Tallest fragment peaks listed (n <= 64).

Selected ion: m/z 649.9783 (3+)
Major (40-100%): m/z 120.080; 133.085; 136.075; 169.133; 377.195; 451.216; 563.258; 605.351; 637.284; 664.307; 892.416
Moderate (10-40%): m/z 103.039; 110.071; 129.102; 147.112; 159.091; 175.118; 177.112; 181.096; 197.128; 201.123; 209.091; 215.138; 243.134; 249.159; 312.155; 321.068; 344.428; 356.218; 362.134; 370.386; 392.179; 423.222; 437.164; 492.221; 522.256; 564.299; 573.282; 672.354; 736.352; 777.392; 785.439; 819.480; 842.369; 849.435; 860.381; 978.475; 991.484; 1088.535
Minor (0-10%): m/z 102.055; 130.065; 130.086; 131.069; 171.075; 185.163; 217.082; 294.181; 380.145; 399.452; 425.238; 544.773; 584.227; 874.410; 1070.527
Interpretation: LYDTYGFPVDLTADVCR
Estimated probability: 99%
Calculated mass: 1946.9084 Da; Explained intensity: 56%; Cleavages seen: 10 of 16; Measured neutral mass: 1946.913 Da
Annotated peaks:
175.118	y1
377.195	y3
492.221	y4
563.258	y5
664.307	y6
777.392	y7
892.416	y8
991.484	y9
1088.535	y10
544.773	y10++
392.179	b3
860.381	b7
874.410	y8-H2O
1070.527	y10-H2O
842.369	b7-H2O
249.159	a2
169.133	internal PV-CO
197.128	internal PV
215.138	internal LT
217.082	internal DT
312.155	internal PVD
362.134	internal YDT-H2O
380.145	internal YDT
425.238	internal PVDL
437.164	internal DTYG
120.080	immonium F
136.075	immonium Y

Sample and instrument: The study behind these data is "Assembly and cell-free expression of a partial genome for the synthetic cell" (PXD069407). The sample: material: cell-free expression reaction (PURE system); time: 16 h at 37 °C; extract: tryptic digest. Proteins were digested with trypsin. For these measurements the instrument was Q Exactive.